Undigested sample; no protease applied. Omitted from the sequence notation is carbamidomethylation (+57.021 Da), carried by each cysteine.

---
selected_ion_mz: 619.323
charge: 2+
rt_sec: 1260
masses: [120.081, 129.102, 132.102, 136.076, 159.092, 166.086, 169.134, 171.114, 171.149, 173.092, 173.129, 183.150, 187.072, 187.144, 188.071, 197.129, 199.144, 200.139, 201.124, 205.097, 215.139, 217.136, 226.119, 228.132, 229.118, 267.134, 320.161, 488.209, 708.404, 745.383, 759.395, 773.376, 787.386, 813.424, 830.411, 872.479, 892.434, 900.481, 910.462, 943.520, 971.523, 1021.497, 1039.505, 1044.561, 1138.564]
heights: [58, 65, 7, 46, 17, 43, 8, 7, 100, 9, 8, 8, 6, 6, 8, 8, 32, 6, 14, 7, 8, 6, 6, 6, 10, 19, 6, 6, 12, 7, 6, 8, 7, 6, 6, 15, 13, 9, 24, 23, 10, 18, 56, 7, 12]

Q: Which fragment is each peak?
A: 171.149 = a2 | 120.081 = imm. F | 1039.505 = y9 | 166.086 = y1 | 199.144 = b2 | 910.462 = y8 | 943.520 = a9 | 267.134 = y2 | 1021.497 = y9-H2O | 872.479 = a8 | 201.124 = VE-CO internal | 708.404 = y6 | 229.118 = VE internal | 971.523 = b9 | 173.092 = AT internal | 900.481 = b8 | 197.129 = TL-H2O internal | 215.139 = TL internal | 187.144 = TL-CO internal | 320.161 = y3-H2O | 488.209 = ESDR internal

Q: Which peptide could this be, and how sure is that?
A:
1. VVESDRTLATF	0.99

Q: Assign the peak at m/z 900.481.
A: The ion b8 gives the peak at m/z 900.481; it corresponds to the first 8 residues (VVESDRTL), charge 1+.